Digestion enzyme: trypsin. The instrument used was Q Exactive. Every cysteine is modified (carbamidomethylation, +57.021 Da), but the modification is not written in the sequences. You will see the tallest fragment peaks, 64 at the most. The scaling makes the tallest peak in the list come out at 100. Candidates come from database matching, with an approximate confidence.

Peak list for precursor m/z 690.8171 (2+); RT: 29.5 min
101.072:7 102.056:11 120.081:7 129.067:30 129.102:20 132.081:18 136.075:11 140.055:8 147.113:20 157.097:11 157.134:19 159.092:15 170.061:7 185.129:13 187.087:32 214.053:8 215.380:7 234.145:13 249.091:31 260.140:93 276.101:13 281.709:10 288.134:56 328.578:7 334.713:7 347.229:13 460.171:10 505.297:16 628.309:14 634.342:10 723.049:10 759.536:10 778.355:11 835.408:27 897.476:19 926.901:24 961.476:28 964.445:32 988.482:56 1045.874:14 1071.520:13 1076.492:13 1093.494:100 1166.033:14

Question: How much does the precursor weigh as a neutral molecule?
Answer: Multiplying (m/z − 1.00728) by 2 gives a neutral mass of 1379.620 Da.

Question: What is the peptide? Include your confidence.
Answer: TWEESNESALSK
Probability: 0.99
Also possible: none found

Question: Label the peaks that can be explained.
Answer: 147.113 (y1); 234.145 (y2); 347.229 (y3); 505.297 (y5); 634.342 (y6); 835.408 (y8); 964.445 (y9); 1093.494 (y10); 288.134 (b2); 129.102 (y1-H2O); 260.140 (a2); 157.134 (int AL-CO); 185.129 (int AL); 102.056 (imm(E)); 159.092 (imm(W))